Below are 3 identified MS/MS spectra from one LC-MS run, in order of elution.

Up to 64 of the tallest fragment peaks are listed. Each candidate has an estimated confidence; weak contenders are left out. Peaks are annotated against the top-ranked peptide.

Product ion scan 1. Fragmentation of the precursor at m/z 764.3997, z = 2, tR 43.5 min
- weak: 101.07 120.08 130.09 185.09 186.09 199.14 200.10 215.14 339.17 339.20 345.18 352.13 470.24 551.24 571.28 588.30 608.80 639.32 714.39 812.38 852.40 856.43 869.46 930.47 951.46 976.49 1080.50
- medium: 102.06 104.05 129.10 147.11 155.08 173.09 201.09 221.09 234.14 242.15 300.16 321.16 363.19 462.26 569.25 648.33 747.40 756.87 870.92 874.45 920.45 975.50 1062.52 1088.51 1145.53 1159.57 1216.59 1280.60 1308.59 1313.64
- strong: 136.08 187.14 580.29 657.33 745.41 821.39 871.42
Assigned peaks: 147.11 -> y1 +K; 234.14 -> y2 +S; 363.19 -> y3 +E; 462.26 -> y4 +V; 745.41 -> y7 +PSV; 874.45 -> y8 +E; 975.50 -> y9 +T; 1062.52 -> y10 +S; 580.29 -> y11++ +P; 1216.59 -> y12 +G; 608.80 -> y12++; 657.33 -> y13++ +P; 215.14 -> b2 +TI; 129.10 -> y1-H2O; 130.09 -> y1-NH3; 345.18 -> y3-H2O; 571.28 -> y11-H2O++; 648.33 -> y13-H2O++; 187.14 -> a2; 155.08 -> int PG; 185.09 -> int PS; 199.14 -> int VV; 339.17 -> int PGPS; 569.25 -> int PGPSTE; 102.06 -> E immonium
Peptide call: TIPGPSTEPSVVESK 99%
Matched intensity: 49%; Bond coverage: 11 of 14; Source protein: E3 ubiquitin-protein ligase UBR5 (UBR5, O95071); Species: Homo sapiens; Neutral mass: 1526.785 Da; Order taken from the database: T1-I2, P9-V11

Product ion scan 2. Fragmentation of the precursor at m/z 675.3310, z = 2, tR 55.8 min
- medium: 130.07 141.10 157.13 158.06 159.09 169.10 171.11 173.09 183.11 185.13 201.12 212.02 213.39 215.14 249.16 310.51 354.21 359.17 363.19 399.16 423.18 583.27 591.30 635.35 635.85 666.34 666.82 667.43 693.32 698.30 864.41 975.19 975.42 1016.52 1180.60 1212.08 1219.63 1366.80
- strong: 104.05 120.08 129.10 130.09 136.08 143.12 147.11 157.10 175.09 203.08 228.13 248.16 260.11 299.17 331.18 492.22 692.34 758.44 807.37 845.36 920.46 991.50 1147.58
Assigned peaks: 147.11 -> y1 +K; 248.16 -> y2 +T; 363.19 -> y3 +D; 492.22 -> y4 +E; 591.30 -> y5 +V; 692.34 -> y6 +T; 807.37 -> y7 +D; 920.46 -> y8 +I; 991.50 -> y9 +A; 1147.58 -> y11 +GV; 203.08 -> b2 +MA; 260.11 -> b3 +G; 359.17 -> b4 +V; 129.10 -> y1-H2O; 130.09 -> y1-NH3; 175.09 -> a2; 331.18 -> a4; 666.34 -> precursor-H2O++; 666.82 -> precursor-NH3++; 143.12 -> int VA-CO; 157.10 -> int GV; 157.13 -> int AI-CO; 171.11 -> int VA; 183.11 -> int TV-H2O; 185.13 -> int AI; 201.12 -> int TV; 228.13 -> int AGV; 299.17 -> int AGVA; 104.05 -> M immonium
Peptide call: MAGVAIDTVEDTK 99%
Matched intensity: 72%; Bond coverage: 11 of 12; Source protein: Methylmalonyl-CoA mutase, mitochondrial (MMUT, P22033); Species: Homo sapiens; Neutral mass: 1348.647 Da; Order taken from the database: M1-A2

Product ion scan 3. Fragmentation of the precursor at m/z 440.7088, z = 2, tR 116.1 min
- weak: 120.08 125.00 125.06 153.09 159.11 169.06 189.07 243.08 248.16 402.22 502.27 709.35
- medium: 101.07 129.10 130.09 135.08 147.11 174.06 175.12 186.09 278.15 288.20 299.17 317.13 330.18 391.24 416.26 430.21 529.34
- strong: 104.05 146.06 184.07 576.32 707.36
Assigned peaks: 147.11 -> y1 +K; 278.15 -> y2 +M; 391.24 -> y3 +L; 576.32 -> y5 +GQ; 707.36 -> y6 +M; 174.06 -> b1 +[Acetyl]-M; 129.10 -> y1-H2O; 130.09 -> y1-NH3; 502.27 -> y4-NH3; 146.06 -> a1; 186.09 -> int GQ; 189.07 -> int MG; 299.17 -> int GQL; 317.13 -> int MGQ; 430.21 -> int MGQL; 101.07 -> Q immonium; 104.05 -> M immonium
Peptide call: [Acetyl]-MMGQLMK 99%
Matched intensity: 61%; Bond coverage: 5 of 6; Source protein: RuvB-like 1 (RUVBL1, Q9Y265); Species: Homo sapiens; Neutral mass: 879.403 Da; Order taken from the database: G3-Q4

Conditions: The analysed material came from Homo sapiens. The sample: method: Q Exactive, LC-MS/MS. Fragmentation | HCD.